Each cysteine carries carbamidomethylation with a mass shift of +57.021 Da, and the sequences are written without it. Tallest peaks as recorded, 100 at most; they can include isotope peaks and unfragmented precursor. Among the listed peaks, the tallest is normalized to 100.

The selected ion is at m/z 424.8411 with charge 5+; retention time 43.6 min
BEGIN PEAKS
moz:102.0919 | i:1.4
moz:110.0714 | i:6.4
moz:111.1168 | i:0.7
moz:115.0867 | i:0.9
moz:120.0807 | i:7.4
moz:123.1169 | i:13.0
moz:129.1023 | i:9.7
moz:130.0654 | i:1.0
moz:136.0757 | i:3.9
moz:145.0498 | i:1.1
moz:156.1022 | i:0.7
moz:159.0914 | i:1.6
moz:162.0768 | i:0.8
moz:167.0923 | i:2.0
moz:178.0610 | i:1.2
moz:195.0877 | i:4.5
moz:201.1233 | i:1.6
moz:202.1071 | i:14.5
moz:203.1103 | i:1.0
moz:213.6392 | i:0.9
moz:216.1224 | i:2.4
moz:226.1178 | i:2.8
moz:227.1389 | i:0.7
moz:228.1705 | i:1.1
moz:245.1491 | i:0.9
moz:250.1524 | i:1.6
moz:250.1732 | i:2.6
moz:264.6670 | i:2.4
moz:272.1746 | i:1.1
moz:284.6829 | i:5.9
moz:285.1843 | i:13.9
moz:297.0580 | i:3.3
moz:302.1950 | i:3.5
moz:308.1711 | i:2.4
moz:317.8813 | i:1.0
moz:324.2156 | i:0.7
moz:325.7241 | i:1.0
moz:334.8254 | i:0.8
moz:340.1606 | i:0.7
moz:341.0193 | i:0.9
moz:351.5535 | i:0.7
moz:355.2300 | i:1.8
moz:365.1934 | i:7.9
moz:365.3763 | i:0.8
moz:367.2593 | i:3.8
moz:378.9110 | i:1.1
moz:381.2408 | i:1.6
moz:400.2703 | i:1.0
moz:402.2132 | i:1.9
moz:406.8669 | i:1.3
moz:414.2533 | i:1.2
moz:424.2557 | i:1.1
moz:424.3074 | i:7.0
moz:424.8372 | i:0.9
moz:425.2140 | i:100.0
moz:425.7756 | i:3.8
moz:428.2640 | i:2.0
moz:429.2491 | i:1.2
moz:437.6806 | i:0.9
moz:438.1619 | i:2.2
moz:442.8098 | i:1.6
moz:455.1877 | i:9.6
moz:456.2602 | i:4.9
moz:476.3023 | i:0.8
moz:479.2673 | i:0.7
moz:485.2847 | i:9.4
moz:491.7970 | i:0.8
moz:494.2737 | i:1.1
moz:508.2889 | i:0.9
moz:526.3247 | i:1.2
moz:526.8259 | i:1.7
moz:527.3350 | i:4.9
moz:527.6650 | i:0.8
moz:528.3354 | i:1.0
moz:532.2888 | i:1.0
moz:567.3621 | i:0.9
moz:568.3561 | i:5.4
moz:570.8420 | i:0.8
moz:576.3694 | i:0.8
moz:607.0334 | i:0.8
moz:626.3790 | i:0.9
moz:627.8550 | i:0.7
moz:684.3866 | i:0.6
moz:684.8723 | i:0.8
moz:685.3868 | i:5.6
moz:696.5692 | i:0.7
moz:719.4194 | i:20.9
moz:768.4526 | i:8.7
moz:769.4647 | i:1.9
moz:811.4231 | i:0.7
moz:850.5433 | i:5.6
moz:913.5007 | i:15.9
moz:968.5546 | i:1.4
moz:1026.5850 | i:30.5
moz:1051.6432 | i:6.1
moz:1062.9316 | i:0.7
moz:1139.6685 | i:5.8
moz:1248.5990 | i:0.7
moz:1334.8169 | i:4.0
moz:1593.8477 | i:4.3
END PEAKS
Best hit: VKWLPQNDLLGHPKTRAF
Reliability: firm, 99%
Alternative assignments: none
Theoretical neutral mass: 2119.1691 Da
Mass error: +0.0 ppm
Explained intensity: 27%
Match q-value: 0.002
Observed mass: 2119.169 Da
Order taken from the database: V1-K2, P5-Q6, G11-H12, P13-K14, T15-F18
Fragment assignments: y9 = 1026.5850, y6 = 719.4194, y8 = 913.5007, int. PQND = 455.1877, immonium F = 120.0807, immonium H = 110.0714, y10 = 1139.6685, b4 = 527.3350, y14 = 1593.8477, int. LGH = 308.1711, int. KWL = 428.2640, immonium W = 159.0914, b3 = 414.2533, b2 = 228.1705, y4 = 494.2737, b4 iso1 = 528.3354, y12 2+ = 684.8723, y11 2+ = 627.8550, int. PQN = 340.1606

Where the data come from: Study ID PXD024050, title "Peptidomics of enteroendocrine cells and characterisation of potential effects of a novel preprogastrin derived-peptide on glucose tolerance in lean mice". Sample organism: Mus musculus. The peptides were measured without protease digestion. Tandem mass spectra were obtained on Q Exactive.